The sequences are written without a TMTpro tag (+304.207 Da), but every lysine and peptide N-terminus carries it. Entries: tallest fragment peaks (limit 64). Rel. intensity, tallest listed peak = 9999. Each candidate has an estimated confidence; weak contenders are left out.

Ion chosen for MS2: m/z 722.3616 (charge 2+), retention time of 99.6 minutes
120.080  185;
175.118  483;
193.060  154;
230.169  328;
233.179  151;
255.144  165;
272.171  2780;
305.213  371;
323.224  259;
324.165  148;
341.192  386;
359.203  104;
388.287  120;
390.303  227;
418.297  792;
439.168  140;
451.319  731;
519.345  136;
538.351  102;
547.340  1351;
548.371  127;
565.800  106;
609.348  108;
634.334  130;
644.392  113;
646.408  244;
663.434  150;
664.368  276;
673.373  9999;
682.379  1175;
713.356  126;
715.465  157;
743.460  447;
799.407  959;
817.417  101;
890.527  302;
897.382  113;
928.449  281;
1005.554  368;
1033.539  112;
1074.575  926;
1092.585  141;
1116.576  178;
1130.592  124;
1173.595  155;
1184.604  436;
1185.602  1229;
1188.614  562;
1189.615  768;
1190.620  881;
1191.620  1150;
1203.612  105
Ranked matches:
1. LEPVFDS[Phospho]PR | almost certain, 99%
Chemical formula: C56[13C]7H100N13[15N]2O21P; Theoretical neutral mass: 1442.7131 Da; Explained intensity: 67%; Bond coverage: 8 of 8; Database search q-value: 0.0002; Order not fixed by the main ion series: none
Fragment ions: 673.373 is precursor-H3PO4^2 | 272.171 is y_2 | 547.340 is b_2 | 799.407 is y_7-H3PO4 | 1074.575 is b_7-H3PO4 | 418.297 is b_1 | 175.118 is y_1 | 743.460 is b_4 | 341.192 is y_3-H3PO4 | 305.213 is cleaved tag | 1005.554 is b_6 | 890.527 is b_5 | 928.449 is y_8-H3PO4 | 390.303 is a_1 | 120.080 is imm. F | 255.144 is y_2-NH3 | 715.465 is a_4 | 439.168 is y_3 | 519.345 is a_2 | 713.356 is precursor-H2O^2 | 897.382 is y_7 | 644.392 is b_3

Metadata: Experimental condition: fraction: 1. The proteins were cleaved with trypsin. Frag. method: HCD.